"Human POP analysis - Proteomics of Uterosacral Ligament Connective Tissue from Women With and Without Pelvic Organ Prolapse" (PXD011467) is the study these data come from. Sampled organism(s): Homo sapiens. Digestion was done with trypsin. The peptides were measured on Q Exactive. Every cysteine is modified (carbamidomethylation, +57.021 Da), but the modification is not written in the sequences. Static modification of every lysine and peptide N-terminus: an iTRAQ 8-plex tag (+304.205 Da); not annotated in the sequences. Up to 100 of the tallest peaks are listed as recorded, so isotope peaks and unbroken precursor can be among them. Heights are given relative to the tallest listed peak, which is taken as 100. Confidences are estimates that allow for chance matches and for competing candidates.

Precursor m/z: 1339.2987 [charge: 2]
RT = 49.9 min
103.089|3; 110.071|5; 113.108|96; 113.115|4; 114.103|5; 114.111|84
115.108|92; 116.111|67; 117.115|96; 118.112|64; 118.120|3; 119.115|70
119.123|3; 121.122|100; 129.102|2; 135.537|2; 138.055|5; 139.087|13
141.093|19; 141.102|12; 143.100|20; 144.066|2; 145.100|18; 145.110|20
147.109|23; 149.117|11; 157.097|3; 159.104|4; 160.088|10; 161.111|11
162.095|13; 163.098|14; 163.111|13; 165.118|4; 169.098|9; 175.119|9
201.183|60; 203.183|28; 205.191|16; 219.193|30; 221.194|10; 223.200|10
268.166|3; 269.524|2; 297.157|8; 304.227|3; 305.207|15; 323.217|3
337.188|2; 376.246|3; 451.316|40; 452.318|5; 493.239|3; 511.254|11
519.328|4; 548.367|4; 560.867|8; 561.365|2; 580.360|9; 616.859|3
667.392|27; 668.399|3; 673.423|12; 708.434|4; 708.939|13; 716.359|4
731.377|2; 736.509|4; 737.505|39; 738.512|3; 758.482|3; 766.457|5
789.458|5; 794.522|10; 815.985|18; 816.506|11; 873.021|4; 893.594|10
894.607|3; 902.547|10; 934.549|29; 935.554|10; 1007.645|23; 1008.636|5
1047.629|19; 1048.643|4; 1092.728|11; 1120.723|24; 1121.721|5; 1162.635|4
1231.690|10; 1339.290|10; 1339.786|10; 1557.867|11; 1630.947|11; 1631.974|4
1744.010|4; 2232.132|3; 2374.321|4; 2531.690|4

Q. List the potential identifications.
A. {"KGVNLPGAAVDLPAVSEK": 0.99}

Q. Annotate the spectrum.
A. y1 at 451.316, y2 at 580.360, y3 at 667.392, y4 at 766.457, y6 at 934.549, y7 at 1047.629, y8 at 1162.635, y13 at 1557.867, b1 at 737.505, b2 at 794.522, b3 at 893.594, b4 at 1007.645, b5 at 1120.723, b9++ at 708.939, b10++ at 758.482, b11 at 1630.947, b11++ at 815.985, a5 at 1092.728, parent++ at 1339.290, internal LPG at 268.166, reporter at 113.108, reporter at 113.115, reporter at 114.103, reporter at 114.111, reporter at 115.108, reporter at 116.111, reporter at 117.115, reporter at 118.112, reporter at 118.120, reporter at 119.115, reporter at 121.122, y1 13C at 452.318, y3 13C at 668.399, b1 13C at 738.512, y6 13C at 935.554, b5 13C at 1121.721, parent++ 13C at 1339.786

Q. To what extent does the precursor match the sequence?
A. With a calculated m/z of 1339.3044, the error comes to -4.2 ppm.

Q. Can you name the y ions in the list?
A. y1, y2, y3, y4, y6, y7, y8 and y13.